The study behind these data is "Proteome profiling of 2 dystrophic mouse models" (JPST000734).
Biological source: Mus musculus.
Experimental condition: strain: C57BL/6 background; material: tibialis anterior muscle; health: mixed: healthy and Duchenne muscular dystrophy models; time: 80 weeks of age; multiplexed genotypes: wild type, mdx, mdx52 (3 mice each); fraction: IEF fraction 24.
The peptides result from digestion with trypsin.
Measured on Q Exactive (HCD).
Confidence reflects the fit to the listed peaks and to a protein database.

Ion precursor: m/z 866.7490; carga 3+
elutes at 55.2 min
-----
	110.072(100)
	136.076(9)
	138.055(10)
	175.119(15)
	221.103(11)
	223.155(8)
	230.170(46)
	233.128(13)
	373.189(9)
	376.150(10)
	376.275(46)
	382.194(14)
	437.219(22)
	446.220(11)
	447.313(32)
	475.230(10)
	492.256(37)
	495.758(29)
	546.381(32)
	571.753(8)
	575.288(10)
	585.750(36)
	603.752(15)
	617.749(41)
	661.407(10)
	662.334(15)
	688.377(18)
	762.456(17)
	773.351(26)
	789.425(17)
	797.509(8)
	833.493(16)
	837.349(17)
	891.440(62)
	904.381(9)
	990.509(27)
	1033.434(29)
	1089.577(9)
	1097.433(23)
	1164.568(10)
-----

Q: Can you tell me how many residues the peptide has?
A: 18 amino acid residues.

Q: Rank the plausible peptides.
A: (tmt)-SEEM(ox)DMEHIMTWATDVAK(tmt)
ID confidence: 98%

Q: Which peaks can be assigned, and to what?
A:
y_1 376.28
y_2 447.31
y_3 546.38
y_4 661.41
y_5 762.46
y_6 833.49
b_3 575.29
b_5 837.35
b_7 1097.43
b_8++ 617.75
b_5-CH4SO 773.35
b_7-CH4SO 1033.43
int. HIM 382.19
imm. H 110.07
cleaved tag 230.17

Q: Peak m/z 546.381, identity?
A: mz=546.381; ion=y_3; description=the last 3 residues (VAK), charge 1+

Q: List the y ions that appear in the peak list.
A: y1, y2, y3, y4, y5 and y6.